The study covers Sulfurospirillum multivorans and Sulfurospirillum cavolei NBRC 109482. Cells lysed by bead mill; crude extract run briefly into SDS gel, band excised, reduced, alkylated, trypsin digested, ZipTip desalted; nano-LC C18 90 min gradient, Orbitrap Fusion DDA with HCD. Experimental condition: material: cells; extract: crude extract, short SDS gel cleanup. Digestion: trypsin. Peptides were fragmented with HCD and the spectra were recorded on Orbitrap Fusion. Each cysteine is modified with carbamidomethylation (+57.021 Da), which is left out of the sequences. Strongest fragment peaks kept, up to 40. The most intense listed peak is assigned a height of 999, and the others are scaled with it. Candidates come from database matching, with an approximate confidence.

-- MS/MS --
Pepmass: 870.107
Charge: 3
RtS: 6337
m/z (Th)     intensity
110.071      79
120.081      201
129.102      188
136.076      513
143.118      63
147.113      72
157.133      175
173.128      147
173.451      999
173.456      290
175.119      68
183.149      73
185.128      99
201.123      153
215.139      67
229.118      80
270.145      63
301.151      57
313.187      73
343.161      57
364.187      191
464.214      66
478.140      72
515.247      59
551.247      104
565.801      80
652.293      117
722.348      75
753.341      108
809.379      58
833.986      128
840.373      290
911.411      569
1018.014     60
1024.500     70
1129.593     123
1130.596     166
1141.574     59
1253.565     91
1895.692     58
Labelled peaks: [(147.113, "y1 +K"), (301.151, "y3 +N(-17.03)G"), (464.214, "y4 +Y"), (551.247, "y5 +S"), (652.293, "y6 +T"), (753.341, "y7 +T"), (840.373, "y8 +S"), (911.411, "y9 +A"), (1024.500, "y10 +I"), (1253.565, "y12 +DN"), (185.128, "b2 +AL"), (313.187, "b3 +Q"), (515.247, "b5 +SD"), (129.102, "y1-H2O"), (157.133, "a2"), (173.128, "int. SL-CO"), (201.123, "int. SL"), (215.139, "int. LT"), (229.118, "int. DI"), (343.161, "int. LDN"), (136.076, "imm. Y")]
Hits:
1. ALQSDIASLLTELDNIASTTSYN(-17.03)GK (70%)
2. something unlisted (30%)
Neutral mass: 2607.299 Da